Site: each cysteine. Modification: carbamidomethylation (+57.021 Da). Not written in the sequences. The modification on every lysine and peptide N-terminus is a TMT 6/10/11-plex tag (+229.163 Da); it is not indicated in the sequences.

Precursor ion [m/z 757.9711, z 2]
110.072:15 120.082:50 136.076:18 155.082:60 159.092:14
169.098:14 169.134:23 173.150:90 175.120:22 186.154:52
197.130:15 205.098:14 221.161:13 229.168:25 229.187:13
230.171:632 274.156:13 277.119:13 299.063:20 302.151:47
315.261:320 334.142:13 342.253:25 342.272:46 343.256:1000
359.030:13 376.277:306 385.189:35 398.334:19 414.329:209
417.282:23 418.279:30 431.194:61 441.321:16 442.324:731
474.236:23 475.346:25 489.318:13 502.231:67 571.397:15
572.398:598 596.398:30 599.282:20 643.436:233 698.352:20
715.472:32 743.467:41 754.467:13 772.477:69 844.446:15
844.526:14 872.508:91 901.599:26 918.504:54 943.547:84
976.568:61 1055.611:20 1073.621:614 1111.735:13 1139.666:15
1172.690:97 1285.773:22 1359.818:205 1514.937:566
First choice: LVPGFEAPVK
Estimated confidence: 99%
Modified residues: only the fixed ones; Calculated monoisotopic mass: 1513.9274 Da; Share of listed intensity explained: 87%; Cleavages seen: 9 of 9; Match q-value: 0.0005; Neutral mass: 1513.928 Da; Order not shown by the fragments: none
Annotation:
120.082: Imm-F
155.082: PG internal
169.098: AP internal
169.134: VP-CO internal
197.130: VP internal
205.098: GF internal
230.171: tag ion
277.119: FE internal
302.151: PGF internal
315.261: a1
334.142: GFE internal
343.256: b1
376.277: y1
414.329: a2
431.194: PGFE internal
442.324: b2
475.346: y2
502.231: PGFEA internal
572.398: y3
596.398: b4
599.282: PGFEAP internal
643.436: y4
715.472: a5
743.467: b5
754.467: y5-H2O
772.477: y5
872.508: b6
943.547: b7
976.568: y7
1055.611: y8-H2O
1073.621: y8
1139.666: b9
1172.690: y9
1514.937: precursor

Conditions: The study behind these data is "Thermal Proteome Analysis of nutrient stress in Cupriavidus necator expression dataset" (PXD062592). Sample species: Cupriavidus necator H16. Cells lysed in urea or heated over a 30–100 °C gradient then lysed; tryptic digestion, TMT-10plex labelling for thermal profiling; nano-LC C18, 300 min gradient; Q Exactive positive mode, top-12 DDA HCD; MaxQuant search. Recorded for this sample: strain: H16; material: cells. The sample was digested using trypsin. Source instrument: Q Exactive. Fragment m/z values are singly charged equivalents where a charge could be assigned, and as recorded otherwise.